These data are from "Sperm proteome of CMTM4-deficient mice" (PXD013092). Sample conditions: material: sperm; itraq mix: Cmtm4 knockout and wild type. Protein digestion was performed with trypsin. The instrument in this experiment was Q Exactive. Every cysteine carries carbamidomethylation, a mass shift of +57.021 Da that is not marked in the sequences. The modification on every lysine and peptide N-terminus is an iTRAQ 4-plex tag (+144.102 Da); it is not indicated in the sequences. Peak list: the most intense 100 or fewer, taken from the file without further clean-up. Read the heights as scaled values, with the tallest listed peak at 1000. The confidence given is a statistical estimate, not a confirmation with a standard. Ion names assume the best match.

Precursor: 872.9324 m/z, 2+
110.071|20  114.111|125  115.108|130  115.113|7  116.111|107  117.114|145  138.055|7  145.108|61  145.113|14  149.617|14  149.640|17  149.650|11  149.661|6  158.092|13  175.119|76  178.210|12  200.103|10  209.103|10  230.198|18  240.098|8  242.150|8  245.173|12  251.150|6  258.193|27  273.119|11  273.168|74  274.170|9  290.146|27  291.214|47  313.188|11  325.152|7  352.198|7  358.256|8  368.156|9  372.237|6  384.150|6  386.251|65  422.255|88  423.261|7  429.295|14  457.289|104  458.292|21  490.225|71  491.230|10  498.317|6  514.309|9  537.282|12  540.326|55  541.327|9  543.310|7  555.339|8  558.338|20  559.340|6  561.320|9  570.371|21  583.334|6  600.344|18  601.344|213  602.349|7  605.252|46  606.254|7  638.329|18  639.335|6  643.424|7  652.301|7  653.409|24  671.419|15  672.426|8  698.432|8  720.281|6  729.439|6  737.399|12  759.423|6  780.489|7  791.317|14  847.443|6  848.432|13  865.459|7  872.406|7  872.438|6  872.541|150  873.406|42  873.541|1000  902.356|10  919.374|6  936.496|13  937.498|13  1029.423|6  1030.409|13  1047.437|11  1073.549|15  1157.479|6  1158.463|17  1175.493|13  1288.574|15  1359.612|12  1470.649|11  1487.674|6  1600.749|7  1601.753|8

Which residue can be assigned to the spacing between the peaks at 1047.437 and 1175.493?
Gap of 128.056 observed, consistent with residue mass 128.059 for glutamine (Q).

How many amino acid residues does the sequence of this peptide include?
The peptide has 14 residues.

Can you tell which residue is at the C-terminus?
Arginine [R].

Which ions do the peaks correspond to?
175.119 -> y1, 290.146 -> y2, 490.225 -> y4, 605.252 -> y5, 720.281 -> y6, 791.317 -> y7, 919.374 -> y8, 1047.437 -> y9, 1175.493 -> y10, 1288.574 -> y11, 1359.612 -> y12, 1487.674 -> y13, 258.193 -> b1, 386.251 -> b2, 457.289 -> b3, 570.371 -> b4, 698.432 -> b5, 158.092 -> y1-NH3, 273.119 -> y2-NH3, 902.356 -> y8-NH3, 1029.423 -> y9-H2O, 1030.409 -> y9-NH3, 1157.479 -> y10-H2O, 1158.463 -> y10-NH3, 1470.649 -> y13-NH3, 230.198 -> a1, 358.256 -> a2, 429.295 -> a3, 313.188 -> internal-QAL, 145.108 -> tag ion, 114.111 -> reporter, 115.108 -> reporter, 115.113 -> reporter, 116.111 -> reporter, 117.114 -> reporter, 458.292 -> b3 isotope, 491.230 -> y4 isotope, 606.254 -> y5 isotope

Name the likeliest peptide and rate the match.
{"IQALQQQADDAEDR": "confident"}

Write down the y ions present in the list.
y1, y2, y4, y5, y6, y7, y8, y9, y10, y11, y12 and y13.

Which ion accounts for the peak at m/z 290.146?
m/z 290.146: y2, the last 2 residues (DR), charge 1+.

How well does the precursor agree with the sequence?
Taking 872.9327 as the calculated m/z, the error equals -0.4 ppm.

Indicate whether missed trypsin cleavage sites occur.
The peptide contains none.